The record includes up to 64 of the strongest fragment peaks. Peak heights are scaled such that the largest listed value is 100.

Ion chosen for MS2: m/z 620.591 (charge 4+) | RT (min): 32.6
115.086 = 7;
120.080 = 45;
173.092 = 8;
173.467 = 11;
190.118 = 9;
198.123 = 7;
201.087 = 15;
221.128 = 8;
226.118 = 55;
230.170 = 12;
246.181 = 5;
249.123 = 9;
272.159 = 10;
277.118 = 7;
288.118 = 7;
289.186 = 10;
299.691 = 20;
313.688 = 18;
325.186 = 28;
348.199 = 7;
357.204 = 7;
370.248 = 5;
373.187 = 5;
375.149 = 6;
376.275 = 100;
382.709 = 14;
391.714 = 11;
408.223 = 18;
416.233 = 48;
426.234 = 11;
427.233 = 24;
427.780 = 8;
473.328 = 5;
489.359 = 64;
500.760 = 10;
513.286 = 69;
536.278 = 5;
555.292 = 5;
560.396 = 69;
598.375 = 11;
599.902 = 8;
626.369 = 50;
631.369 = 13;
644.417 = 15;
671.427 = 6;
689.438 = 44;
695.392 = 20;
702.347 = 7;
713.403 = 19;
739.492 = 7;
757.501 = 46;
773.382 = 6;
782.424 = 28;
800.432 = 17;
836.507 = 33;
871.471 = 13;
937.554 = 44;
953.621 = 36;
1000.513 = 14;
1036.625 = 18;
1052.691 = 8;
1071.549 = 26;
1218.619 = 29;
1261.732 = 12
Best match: (tmt)-ADPISSAEAFPQVTFEAIK(tmt)
Confidence: confident
Other contenders: n/a
Mods: a TMT 6/10/11-plex tag on the N-terminus and a TMT 6/10/11-plex tag on K19
Chemical formula: C108[13C]8H181N23[15N]2O34
Backbone bonds with an ion: 16 of 18
Protein: Phenylalanine--tRNA ligase alpha subunit (CTHT_0027130, G0S6W7)
Location: 23-41
Observed mass: 2478.335 Da
Assigned peaks: [(120.080, "immonium F"), (173.092, "internal AE-CO"), (198.123, "internal PQ-CO"), (201.087, "internal AE"), (221.128, "internal TF-CO"), (226.118, "internal PQ"), (230.170, "whole tag"), (249.123, "internal TF"), (277.118, "internal FE"), (288.118, "internal SAE"), (325.186, "internal PQV"), (373.187, "internal FPQ"), (375.149, "internal SSAE"), (376.275, "y1"), (416.233, "b2"), (426.234, "internal PQVT"), (489.359, "y2"), (513.286, "b3"), (560.396, "y3"), (598.375, "a4"), (626.369, "b4"), (631.369, "y9²⁺"), (671.427, "y4-H2O"), (689.438, "y4"), (695.392, "b5-H2O"), (702.347, "internal PQVTFE"), (713.403, "b5"), (782.424, "b6-H2O"), (800.432, "b6"), (836.507, "y5"), (871.471, "b7"), (937.554, "y6"), (1000.513, "b8"), (1036.625, "y7"), (1071.549, "b9"), (1218.619, "b10"), (1261.732, "y9")]

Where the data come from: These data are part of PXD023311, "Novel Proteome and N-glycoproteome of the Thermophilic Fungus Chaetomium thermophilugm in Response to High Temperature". Origin (species): Thermochaetoides thermophila. Sample conditions: strain: CGMCC 3.17990; material: mycelium; medium: CCM medium; time: 3 days growth; temperature: 30, 50 and 55 °C mixed in one TMT set; fraction: 3. The digest was prepared with trypsin. Setup: Q Exactive Plus, HCD.